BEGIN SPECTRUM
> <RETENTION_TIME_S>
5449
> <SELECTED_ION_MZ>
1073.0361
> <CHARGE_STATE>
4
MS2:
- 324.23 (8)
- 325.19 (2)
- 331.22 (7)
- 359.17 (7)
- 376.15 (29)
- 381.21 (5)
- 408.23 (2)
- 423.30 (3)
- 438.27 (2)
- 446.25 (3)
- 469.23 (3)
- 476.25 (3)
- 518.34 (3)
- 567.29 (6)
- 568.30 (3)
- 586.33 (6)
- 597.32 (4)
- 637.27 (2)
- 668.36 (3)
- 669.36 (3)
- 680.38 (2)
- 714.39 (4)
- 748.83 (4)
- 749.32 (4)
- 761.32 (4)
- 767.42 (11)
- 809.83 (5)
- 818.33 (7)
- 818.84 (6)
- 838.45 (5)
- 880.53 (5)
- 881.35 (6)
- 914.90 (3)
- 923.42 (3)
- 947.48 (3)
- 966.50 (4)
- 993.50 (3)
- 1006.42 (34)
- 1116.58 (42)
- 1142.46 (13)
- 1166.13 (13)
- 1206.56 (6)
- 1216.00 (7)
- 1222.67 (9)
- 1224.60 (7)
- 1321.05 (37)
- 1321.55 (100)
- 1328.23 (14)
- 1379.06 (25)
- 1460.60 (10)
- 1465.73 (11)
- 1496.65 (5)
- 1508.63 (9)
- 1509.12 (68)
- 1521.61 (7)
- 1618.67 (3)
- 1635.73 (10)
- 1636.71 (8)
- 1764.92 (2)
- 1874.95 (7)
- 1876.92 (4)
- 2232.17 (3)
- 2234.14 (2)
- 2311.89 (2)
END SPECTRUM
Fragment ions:
- y3 +FSK, 381.21
- y4 +W, 567.29
- y5 +L, 680.38
- y7 +AS, 838.45
- y8 +Q, 966.50
- y10 +EE, 1224.60
- y12 +LQ, 1465.73
- y19, 2232.17
- y19(2+), 1116.58
- y20(2+) +V, 1166.13
- y21(2+) +L, 1222.67
- b4, 476.25
- b13, 1521.61
- b13(2+), 761.32
- b14(2+) +N, 818.33
- b16(2+) +PL, 923.42
- y10-H2O, 1206.56
- y16-H2O, 1874.95
- b3-H2O, 359.17
- b14-NH3, 1618.67
- b14-NH3(2+), 809.83
- b16-NH3(2+), 914.90
- int. PLL, 324.23
- int. NPL, 325.19
- int. PLLV, 423.30
- int. NPLL, 438.27
- int. PLEE, 469.23
- int. PLEEK, 597.32
- int. PLEEKA, 668.36
Leading candidate: FTQVDDNKEEEGENPLLVPLEEKAVLQEEQASLWFSK
Confidence: 90%
Also possible: -
Monoisotopic mass: 4288.1063 Da
Precursor error: +2.1 ppm
Matched intensity: 29%
Cleavages seen: 13 of 36
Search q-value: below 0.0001

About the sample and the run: The sample is from Mus musculus. Conditions of this sample: material: nuclear extract; extract: GFP-trap immunoprecipitate. For digestion, trypsin was used. Precursors were fragmented using HCD; instrument: Q Exactive HF-X.